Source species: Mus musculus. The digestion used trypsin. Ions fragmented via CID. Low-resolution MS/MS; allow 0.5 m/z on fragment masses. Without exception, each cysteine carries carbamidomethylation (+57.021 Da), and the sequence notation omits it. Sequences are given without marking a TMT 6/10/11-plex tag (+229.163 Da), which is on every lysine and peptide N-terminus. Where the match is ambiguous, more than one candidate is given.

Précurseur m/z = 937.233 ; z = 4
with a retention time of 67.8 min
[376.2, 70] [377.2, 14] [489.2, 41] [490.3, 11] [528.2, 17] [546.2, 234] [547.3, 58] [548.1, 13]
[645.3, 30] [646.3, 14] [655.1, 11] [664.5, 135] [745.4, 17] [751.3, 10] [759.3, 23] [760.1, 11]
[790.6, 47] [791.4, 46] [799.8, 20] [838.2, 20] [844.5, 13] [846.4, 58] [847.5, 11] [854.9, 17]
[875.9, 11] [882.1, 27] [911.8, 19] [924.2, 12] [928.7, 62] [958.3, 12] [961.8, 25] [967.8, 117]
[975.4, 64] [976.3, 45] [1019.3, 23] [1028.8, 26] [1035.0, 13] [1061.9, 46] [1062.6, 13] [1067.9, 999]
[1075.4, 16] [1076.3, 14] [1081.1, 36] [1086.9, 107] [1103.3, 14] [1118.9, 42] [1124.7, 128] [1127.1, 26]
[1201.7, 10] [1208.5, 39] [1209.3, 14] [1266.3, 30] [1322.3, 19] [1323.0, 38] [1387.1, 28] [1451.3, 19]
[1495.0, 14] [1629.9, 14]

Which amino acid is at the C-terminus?
Lysine (K)

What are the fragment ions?
376.2 -> y1 | 489.2 -> y2 | 546.2 -> y3 | 645.3 -> y4 | 759.3 -> y5 | 846.4 -> y6 | 1061.9 -> y27 3+ | 1081.1 -> y28 3+ | 664.5 -> b10 2+ | 1208.5 -> b20 2+ | 1124.7 -> y18-NH3 2+ | 1067.9 -> b18-NH3 2+ | 490.3 -> y2 isotope | 547.3 -> y3 isotope | 646.3 -> y4 isotope | 760.1 -> y5 isotope | 847.5 -> y6 isotope

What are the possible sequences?
  FEGEPATHTQPGVQLQSNTYDLQESNVGLK, 99%